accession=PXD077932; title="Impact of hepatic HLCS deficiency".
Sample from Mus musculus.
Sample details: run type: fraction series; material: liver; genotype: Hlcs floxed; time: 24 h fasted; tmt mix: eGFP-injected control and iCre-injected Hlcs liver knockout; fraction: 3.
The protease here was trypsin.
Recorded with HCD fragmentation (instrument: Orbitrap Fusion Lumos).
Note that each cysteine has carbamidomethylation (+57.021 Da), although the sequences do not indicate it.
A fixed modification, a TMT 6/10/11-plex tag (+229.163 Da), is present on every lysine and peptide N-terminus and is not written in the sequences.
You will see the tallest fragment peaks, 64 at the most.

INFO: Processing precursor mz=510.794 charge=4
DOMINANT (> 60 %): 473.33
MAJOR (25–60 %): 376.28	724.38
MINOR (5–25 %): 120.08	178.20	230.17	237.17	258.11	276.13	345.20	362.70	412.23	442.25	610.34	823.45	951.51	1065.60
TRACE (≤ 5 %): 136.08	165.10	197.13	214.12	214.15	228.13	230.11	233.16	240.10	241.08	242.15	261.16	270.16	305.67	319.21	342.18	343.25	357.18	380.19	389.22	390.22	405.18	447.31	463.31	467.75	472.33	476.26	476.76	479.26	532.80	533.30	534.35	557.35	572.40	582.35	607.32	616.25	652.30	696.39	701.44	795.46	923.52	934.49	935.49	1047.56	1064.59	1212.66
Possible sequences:
1. DPPANVQLFQEVPK (confidence 99%)
Modified residues: only the fixed ones
Calculated mass: 2039.1457 Da
Explained intensity: 83%
Cleavages seen: 11 of 13
Species: Mus musculus
Neutral mass: 2039.147 Da
Order taken from the database: P3-A4, F9-Q10
Peak assignments:
- 376.28: y1
- 473.33: y2
- 237.17: y2(2+)
- 572.40: y3
- 701.44: y4
- 345.20: b1
- 442.25: b2
- 610.34: b4
- 724.38: b5
- 823.45: b6
- 951.51: b7
- 1064.59: b8
- 934.49: b7-NH3
- 1047.56: b8-NH3
- 582.35: a4
- 696.39: a5
- 795.46: a6
- 923.52: a7
- 197.13: internal VP
- 214.12: internal NV
- 214.15: internal QL-CO
- 228.13: internal VQ
- 230.11: internal QE-CO
- 233.16: internal LF-CO
- 240.10: internal QE-H2O
- 242.15: internal QL
- 258.11: internal QE
- 261.16: internal LF
- 276.13: internal FQ
- 342.18: internal NVQ
- 357.18: internal QEV
- 380.19: internal PPAN
- 389.22: internal QLF
- 405.18: internal FQE
- 479.26: internal PPANV
- 607.32: internal PPANVQ
- 120.08: imm F
- 230.17: tag ion
- 935.49: b7-NH3+i
- 1065.60: b8+i